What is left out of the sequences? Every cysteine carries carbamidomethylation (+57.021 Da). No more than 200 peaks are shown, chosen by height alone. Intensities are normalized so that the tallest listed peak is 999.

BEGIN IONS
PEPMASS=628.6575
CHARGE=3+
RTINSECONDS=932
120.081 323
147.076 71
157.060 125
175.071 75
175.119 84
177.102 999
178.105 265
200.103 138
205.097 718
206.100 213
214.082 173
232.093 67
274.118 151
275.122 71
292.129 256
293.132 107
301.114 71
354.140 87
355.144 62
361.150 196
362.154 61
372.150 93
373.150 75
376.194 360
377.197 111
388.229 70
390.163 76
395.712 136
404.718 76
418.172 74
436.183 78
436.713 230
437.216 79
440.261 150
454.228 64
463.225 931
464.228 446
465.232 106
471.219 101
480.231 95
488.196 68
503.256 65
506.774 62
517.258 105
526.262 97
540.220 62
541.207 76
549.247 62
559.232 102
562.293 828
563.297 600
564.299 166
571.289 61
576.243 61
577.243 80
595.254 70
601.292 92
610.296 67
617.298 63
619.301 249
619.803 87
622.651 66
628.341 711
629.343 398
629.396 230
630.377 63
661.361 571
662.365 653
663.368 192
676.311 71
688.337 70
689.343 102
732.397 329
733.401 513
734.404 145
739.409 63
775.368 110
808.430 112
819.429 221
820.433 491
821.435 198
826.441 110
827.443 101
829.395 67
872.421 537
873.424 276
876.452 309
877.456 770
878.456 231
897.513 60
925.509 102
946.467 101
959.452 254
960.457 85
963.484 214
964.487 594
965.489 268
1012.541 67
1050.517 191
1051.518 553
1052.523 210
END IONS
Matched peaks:
ion	m/z
y1	175.12
y4	388.23
b8-H2O²⁺	404.72
y9²⁺	436.71
y9²⁺ 13C	437.22
b4	440.26
y10²⁺	480.23
y5	503.26
b10²⁺	506.77
y6	617.30
p-H2O³⁺	622.65
y7	688.34
b7	739.41
y8	775.37
b8-H2O	808.43
b8	826.44
b8 13C	827.44
y9	872.42
y9 13C	873.42
a9	897.51
b9	925.51
y10	959.45
y10 13C	960.46
b10	1012.54
Likeliest peptide: RPSVPTTSVSPSANDAAAR (confidence 0.99)
Mods: none; Elemental formula: C77H130N26O29; Error: +0.5 ppm; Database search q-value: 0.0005

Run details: Experimental condition: material: biological traces on historical clothing; extract: SDS-PAGE single band, trypsin digest. Digestion protease: trypsin. What were the spectra measured on? Orbitrap Astral.